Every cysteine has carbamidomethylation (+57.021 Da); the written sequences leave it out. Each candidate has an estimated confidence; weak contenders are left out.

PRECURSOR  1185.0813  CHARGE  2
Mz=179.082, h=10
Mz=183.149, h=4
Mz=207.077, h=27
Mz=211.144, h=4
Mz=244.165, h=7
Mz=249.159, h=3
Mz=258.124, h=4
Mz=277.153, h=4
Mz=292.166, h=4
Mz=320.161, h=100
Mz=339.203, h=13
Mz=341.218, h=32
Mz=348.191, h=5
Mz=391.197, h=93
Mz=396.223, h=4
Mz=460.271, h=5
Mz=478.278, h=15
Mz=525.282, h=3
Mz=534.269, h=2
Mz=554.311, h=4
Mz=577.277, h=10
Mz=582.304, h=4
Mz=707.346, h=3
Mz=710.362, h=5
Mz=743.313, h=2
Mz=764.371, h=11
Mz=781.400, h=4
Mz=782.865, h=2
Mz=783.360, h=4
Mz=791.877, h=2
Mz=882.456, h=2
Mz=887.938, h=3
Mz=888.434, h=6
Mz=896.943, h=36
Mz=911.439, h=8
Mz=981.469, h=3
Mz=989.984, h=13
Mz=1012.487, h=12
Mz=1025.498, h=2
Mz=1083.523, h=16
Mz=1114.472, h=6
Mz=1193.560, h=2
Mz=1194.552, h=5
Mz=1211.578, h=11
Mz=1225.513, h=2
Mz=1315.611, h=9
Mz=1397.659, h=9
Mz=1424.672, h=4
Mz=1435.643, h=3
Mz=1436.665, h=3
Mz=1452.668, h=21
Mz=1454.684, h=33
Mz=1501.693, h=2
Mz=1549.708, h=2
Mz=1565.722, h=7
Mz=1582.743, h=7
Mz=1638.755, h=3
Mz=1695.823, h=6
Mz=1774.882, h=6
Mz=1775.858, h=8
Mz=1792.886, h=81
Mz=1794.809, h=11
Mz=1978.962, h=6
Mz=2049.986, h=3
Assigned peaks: 244.165: y2 +PK, 341.218: y3 +P, 478.278: y4 +H, 707.346: y7 +GGD, 764.371: y8 +G, 911.439: y9 +F, 1012.487: y10 +T, 1083.523: y11 +A, 1211.578: y12 +Q, 1397.659: y13 +W, 1454.684: y14 +G, 1582.743: y15 +Q, 791.877: y15^2+, 1695.823: y16 +L, 1792.886: y17 +P, 896.943: y17^2+, 1978.962: y18 +W, 989.984: y18^2+, 2049.986: y19 +A, 1025.498: y19^2+, 207.077: b1 +[Carbamyl]-Y, 320.161: b2 +I, 391.197: b3 +A, 577.277: b4 +W, 1193.560: y12-H2O, 1194.552: y12-NH3, 1436.665: y14-H2O, 1565.722: y15-NH3, 782.865: y15-H2O^2+, 783.360: y15-NH3^2+, 1774.882: y17-H2O, 1775.858: y17-NH3, 887.938: y17-H2O^2+, 888.434: y17-NH3^2+, 981.469: y18-NH3^2+, 179.082: a1, 292.166: a2, 183.149: int PL-CO, 211.144: int PL, 258.124: int AW, 339.203: int PLQ, 396.223: int PLQG, 525.282: int WPLQ, 582.304: int PLQGW, 710.362: int PLQGWQ
Proposed peptide: [Carbamyl]-YIAWPLQGWQATFGGGDHPPK
ID confidence: 0.90
Modified residues: carbamylation on the N-terminus
Formula: C112H153N29O29
Calculated mass: 2368.1389 Da
Error: +3.9 ppm
Explained intensity: 87%
From protein: Glutathione S-transferase class-mu 26 kDa isozyme (P08515)
Organism: Schistosoma japonicum
Order taken from the database: G15-D17, P20-K21

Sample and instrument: Sample origin: Homo sapiens. The sample: material: cell lysate GST pull-down; extract: GST affinity purification, tryptic peptides. Protease used: trypsin. Instrument: Q Exactive (fragmentation by HCD).